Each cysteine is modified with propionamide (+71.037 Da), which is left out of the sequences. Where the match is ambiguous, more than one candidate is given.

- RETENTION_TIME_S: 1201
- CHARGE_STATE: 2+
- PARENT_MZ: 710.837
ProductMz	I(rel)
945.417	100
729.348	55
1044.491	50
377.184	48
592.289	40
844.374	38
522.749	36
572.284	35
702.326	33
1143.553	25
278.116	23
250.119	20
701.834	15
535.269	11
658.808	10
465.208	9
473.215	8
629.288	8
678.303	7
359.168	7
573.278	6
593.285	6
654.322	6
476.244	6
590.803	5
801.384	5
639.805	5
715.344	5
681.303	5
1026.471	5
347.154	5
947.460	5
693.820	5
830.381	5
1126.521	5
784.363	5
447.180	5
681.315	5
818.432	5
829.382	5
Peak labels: 250.12 (a2) | 278.12 (b2) | 359.17 (b3-H2O) | 377.18 (b3) | 473.22 (y8²⁺) | 476.24 (b4) | 522.75 (y9²⁺) | 535.27 (y4) | 572.28 (y10²⁺) | 592.29 (y5) | 701.83 (parent-H2O²⁺) | 702.33 (parent-NH3²⁺) | 729.35 (y6) | 829.38 (b7) | 830.38 (b7 isotope) | 844.37 (y7) | 945.42 (y8) | 1026.47 (y9-H2O) | 1044.49 (y9) | 1126.52 (y10-NH3) | 1143.55 (y10)
Best candidate: NYVVTDHGSCVR
ID confidence: 0.99
Other contenders: none in contention
Modifications: only the fixed ones
Molecular formula: C59H93N19O20S
Protein: Epidermal growth factor receptor (EGFR, P00533)
Protein positions: 298-309
Taxon: Homo sapiens

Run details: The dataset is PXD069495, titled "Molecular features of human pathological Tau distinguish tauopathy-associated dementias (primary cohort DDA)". The sample analysed here came from Homo sapiens. Conditions of this sample: material: cerebral cortex; clinical group: chronic traumatic encephalopathy; extract: sarkosyl-insoluble fraction. Digestion: trypsin. Instrument: timsTOF Pro.